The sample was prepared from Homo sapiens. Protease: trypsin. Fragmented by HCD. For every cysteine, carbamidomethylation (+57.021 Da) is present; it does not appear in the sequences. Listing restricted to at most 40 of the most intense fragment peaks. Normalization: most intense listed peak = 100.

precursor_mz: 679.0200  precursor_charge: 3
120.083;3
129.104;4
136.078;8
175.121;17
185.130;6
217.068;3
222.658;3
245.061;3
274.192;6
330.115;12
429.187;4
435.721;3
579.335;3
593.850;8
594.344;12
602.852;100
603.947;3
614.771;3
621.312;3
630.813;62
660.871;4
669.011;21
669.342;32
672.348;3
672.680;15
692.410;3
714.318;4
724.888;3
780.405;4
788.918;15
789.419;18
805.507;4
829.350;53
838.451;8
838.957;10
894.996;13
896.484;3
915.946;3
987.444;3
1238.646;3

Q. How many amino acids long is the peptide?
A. It contains 16 residues.

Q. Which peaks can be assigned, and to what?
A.
mz,ion
175.121,y1 +R
579.335,y4 +FKE
805.507,y6 +LI
602.852,y9++ +QRD
724.888,y11++ +ED
788.918,y12++ +Q
838.451,y13++ +V
894.996,y14++ +L
593.850,y9-H2O++
594.344,y9-NH3++
780.405,y12-NH3++
120.083,F immonium
789.419,y12++ M+1
838.957,y13++ M+1

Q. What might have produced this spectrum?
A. MDLVQEDQRDLIFKER, 99%

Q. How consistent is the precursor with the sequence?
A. The m/z calculates to 679.0141, so the error is +8.7 ppm.

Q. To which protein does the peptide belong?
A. Ras-related GTP-binding protein A (RRAGA, Q7L523), residues 129 to 144 (not unique: other genes encoding it, 1).

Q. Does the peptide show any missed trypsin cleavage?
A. 2 left uncut: after R9 and K14.

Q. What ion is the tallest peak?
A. That peak, m/z 602.852, is y9++: the last 9 residues (QRDLIFKER), charge 2+.